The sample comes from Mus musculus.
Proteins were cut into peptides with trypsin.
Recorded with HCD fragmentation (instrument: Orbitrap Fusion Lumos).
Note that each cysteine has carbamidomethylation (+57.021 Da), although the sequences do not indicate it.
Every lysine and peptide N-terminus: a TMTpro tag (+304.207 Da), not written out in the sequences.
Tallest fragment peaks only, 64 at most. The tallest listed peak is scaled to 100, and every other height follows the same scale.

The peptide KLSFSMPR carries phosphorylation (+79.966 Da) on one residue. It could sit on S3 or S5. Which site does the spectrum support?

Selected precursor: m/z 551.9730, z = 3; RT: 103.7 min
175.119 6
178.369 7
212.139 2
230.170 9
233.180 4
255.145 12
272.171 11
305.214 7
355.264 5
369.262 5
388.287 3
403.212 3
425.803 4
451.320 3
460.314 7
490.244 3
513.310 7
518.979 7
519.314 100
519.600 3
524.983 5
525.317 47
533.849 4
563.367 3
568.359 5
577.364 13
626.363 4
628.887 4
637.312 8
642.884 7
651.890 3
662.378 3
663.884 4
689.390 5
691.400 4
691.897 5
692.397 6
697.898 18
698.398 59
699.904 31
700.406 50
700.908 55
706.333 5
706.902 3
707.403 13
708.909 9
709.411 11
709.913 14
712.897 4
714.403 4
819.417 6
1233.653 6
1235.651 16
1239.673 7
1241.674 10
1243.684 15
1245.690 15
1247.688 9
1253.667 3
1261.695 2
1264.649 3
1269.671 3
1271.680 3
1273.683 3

The answer is S3, corresponding to KLS[+79.9663]FSMPR. S3, not S5, is consistent with y4 at 490.244 and y5 at 637.312.

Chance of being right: 99%
Fragment annotation:
ion	m/z
y1	175.119
y2	272.171
y3	403.212
y4	490.244
y5	637.312
b1++	369.262
b2++	425.803
y2-NH3	255.145
y6-H3PO4	706.333
y7-H3PO4	819.417
b3-H3PO4++	460.314
b4-H3PO4++	533.849
b5-H3PO4++	577.364
b6-H3PO4++	642.884
precursor-H3PO4+++	519.314
intact tag	305.214